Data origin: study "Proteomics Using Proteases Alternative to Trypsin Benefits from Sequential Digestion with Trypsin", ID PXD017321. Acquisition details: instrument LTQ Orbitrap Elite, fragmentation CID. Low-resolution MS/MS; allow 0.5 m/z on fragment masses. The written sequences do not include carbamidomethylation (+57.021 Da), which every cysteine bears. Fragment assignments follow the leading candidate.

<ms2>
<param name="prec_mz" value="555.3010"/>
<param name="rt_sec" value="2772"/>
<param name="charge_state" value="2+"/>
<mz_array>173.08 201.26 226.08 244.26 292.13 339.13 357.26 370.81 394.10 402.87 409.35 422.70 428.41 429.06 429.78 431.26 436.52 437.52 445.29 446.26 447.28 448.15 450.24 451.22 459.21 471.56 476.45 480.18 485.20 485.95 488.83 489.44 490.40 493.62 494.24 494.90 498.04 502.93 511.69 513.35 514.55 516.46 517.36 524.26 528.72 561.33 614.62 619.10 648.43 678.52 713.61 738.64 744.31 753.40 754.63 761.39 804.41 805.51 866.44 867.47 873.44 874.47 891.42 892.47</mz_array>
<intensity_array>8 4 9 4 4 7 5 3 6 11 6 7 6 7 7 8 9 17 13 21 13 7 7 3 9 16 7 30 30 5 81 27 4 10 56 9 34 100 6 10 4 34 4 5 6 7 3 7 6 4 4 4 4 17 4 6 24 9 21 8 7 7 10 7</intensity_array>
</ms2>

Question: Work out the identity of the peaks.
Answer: b_2-H2O (226.08) | b_3-H2O (339.13) | b_3 (357.26) | b_6^2 (402.87) | b_7^2 (446.26) | y_8-H2O^2 (488.83) | y_8^2 (498.04) | b_8^2 (502.93) | b_4 (513.35) | b_4+i (514.55) | y_6 (753.40) | b_6 (804.41) | b_6+i (805.51) | y_7 (866.44) | y_7+i (867.47) | b_7-H2O (873.44) | b_7 (891.42) | b_7+i (892.47)

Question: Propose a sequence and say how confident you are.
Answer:
1. DKIRYQSLS (confidence 99%)

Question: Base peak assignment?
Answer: The ion observed at m/z 502.93 is b_8^2. It represents the first 8 residues (DKIRYQSL), charge 2+.

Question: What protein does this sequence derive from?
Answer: Heat shock protein 90 homolog (swo1, P41887), residues 44 to 52.

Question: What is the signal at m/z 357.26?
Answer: For m/z 357.26, the assignment is b_3: the first 3 residues (DKI), charge 1+.